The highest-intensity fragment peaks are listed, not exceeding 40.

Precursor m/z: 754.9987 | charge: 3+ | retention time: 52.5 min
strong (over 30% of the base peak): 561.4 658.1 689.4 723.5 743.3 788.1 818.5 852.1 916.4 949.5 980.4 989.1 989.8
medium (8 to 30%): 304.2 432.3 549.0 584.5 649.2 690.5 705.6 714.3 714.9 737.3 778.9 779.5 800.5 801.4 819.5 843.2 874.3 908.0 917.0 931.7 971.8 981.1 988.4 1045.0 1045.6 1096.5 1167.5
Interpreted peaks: y2 (304.2); y3 (432.3); y4 (561.4); y5 (689.4); y6 (818.5); y7 (949.5); y8 (1096.5); y8^2+ (549.0); b8 (779.5); b12 (1167.5); b12^2+ (584.5); b13^2+ (658.1); b14^2+ (723.5); b15^2+ (788.1); b16^2+ (852.1); b17^2+ (916.4); b18^2+ (980.4); b19^2+ (1045.0); y6-H2O (800.5); y6-NH3 (801.4); b16-H2O^2+ (843.2); y5 M+1 (690.5); y6 M+1 (819.5)
Proposed peptide: LGEVHDGAATTDFMEQEQER
Conf.: highly likely
Alternative assignments: nothing close
Mods: none | Intensity explained: 59% | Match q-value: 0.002 | Measured neutral mass: 2261.974 Da | Residues the ladder does not order: L1-A8, A9-D12

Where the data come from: Experimental condition: organism: Lentimonas sp; material: cells; extract: soluble proteins, in-gel tryptic digest. The protease used was trypsin. The measurements used LTQ Orbitrap as the mass spectrometer and CID for fragmentation. Fragments were measured at unit resolution, so match them within 0.5 m/z.